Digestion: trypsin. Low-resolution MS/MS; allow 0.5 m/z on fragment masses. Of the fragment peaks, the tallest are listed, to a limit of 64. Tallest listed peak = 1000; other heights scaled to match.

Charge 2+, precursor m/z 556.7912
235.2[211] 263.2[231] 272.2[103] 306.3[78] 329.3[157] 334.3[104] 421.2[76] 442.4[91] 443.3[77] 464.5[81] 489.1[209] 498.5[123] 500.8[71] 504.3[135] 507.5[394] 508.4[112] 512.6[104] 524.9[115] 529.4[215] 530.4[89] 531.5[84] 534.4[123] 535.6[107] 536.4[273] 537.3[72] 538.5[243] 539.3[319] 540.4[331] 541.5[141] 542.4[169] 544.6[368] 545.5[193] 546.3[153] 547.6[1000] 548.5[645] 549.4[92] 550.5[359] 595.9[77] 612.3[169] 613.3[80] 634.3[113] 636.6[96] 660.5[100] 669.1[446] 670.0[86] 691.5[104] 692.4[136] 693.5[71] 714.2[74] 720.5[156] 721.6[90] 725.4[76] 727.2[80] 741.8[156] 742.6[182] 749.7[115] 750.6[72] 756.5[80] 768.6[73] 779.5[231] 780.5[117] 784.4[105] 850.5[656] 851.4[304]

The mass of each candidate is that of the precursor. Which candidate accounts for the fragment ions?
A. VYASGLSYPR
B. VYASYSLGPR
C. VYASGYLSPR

VYASYSLGPR, candidate B.

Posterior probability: 0.99
Peak labels: {"235.2": "a2", "263.2": "b2", "272.2": "y2", "306.3": "a3", "329.3": "y3", "334.3": "b3", "421.2": "b4", "442.4": "y4", "507.5": "y9++", "529.4": "y5", "530.4": "y5 13C", "547.6": "parent-H2O++", "692.4": "y6", "693.5": "y6 13C", "779.5": "y7", "780.5": "y7 13C", "784.4": "b7", "850.5": "y8", "851.4": "y8 13C"}